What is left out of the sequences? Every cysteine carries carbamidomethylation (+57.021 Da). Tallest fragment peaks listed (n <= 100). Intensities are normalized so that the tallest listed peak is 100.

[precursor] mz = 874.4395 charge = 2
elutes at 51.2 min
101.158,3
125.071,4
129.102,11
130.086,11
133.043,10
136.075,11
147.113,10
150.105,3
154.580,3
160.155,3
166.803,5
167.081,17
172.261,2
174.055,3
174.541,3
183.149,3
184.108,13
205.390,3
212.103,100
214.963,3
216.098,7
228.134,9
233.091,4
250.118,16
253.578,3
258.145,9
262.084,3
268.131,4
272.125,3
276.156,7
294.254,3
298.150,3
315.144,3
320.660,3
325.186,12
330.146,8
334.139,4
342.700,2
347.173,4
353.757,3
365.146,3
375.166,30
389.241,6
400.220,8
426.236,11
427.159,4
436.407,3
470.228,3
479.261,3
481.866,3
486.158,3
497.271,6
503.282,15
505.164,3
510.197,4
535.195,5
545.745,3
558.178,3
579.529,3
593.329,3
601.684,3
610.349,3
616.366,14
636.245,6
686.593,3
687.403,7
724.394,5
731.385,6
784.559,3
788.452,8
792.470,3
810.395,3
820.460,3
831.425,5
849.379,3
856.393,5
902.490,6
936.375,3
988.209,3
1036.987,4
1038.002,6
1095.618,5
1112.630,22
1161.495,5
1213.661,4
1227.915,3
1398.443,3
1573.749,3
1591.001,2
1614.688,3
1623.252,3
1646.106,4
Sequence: PNYCTPLNTALNLEK
Match confidence: high
Precursor mass error: +1.9 ppm | Explained intensity: 59% | Bond coverage: 12 of 14 | Protein's organism: Homo sapiens | Observed mass: 1746.864 Da
Explained peaks:
147.113 → y1
276.156 → y2
389.241 → y3
503.282 → y4
616.366 → y5
687.403 → y6
788.452 → y7
902.490 → y8
1112.630 → y10
212.103 → b2
375.166 → b3
535.195 → b4
636.245 → b5
129.102 → y1-H2O
130.086 → y1-NH3
258.145 → y2-H2O
184.108 → a2
347.173 → a3
216.098 → int. NT
228.134 → int. LN
262.084 → int. CT
325.186 → int. PLN
400.220 → int. LNTA
426.236 → int. TPLN
497.271 → int. PLNTA
133.043 → imm. C(cam)
136.075 → imm. Y

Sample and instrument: The analysed material came from Homo sapiens. The sample: clinical group: histologically normal; time: adult; material: platelets; extract: basic reversed-phase peptide fractionation; method: basic reversed-phase fractionation, LTQ Orbitrap Velos; fraction: 24. Digestion enzyme: trypsin. Precursor fragmentation: HCD.